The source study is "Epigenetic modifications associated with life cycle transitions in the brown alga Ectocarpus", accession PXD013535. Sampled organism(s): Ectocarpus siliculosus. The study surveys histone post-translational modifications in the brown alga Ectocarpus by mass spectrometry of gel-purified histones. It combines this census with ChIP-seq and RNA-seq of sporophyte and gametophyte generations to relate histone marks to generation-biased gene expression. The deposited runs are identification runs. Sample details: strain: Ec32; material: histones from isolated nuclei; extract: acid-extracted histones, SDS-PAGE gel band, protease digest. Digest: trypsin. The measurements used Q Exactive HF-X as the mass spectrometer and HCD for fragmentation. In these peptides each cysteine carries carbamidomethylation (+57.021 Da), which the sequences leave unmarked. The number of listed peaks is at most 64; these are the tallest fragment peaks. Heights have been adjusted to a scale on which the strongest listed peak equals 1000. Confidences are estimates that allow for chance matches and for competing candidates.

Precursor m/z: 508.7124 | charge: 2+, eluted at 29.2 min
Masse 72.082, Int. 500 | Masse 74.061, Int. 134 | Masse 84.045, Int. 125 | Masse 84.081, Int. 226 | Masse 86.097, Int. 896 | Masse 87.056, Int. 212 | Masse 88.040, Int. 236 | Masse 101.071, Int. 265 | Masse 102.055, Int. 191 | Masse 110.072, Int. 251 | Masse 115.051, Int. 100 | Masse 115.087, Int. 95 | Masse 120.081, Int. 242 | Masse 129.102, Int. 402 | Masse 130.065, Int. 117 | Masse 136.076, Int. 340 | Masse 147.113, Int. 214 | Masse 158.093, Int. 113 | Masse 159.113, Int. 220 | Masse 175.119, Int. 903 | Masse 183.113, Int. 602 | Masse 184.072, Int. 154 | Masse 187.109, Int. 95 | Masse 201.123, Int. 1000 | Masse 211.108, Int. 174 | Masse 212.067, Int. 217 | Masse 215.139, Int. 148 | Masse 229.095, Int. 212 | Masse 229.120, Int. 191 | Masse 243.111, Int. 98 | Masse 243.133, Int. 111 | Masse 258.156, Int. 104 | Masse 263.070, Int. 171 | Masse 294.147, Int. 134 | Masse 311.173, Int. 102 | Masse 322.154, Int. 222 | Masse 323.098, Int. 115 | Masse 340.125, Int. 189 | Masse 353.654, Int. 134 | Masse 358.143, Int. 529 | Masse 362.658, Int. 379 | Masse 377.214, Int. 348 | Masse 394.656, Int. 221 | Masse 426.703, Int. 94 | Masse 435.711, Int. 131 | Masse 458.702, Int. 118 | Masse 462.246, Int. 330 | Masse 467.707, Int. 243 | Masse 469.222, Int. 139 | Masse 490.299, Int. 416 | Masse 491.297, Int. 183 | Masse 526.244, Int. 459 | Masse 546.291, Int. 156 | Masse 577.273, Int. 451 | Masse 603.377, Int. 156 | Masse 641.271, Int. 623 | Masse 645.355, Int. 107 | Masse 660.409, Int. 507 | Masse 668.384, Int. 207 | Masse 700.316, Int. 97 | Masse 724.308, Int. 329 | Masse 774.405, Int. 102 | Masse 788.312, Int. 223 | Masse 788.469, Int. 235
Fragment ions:
175.119 y1
322.154 y2
469.222 y3
526.244 y4
641.271 y5
788.312 y6
394.656 y6²⁺
229.120 b2
158.093 y1-NH3
258.156 y2-CH4SO
462.246 y4-CH4SO
577.273 y5-CH4SO
724.308 y6-CH4SO
362.658 y6-CH4SO²⁺
211.108 b2-H2O
358.143 b3-H2O
102.055 a1
201.123 a2
72.082 imm. V
84.045 imm. E-H2O
88.040 imm. D
120.081 imm. F
Sequence: EVM(ox)DGFM(ox)R (very strong, 99%)
Formula: C41H65N11O15S2
Calculated monoisotopic mass: 1015.4103 Da
Protein: Geranylgeranyl diphosphate reductase, chloroplastic (GGR, D7FRX5)
Taxon: Ectocarpus siliculosus
Precursor neutral mass: 1015.410 Da
Residues the ladder does not order: E1-V2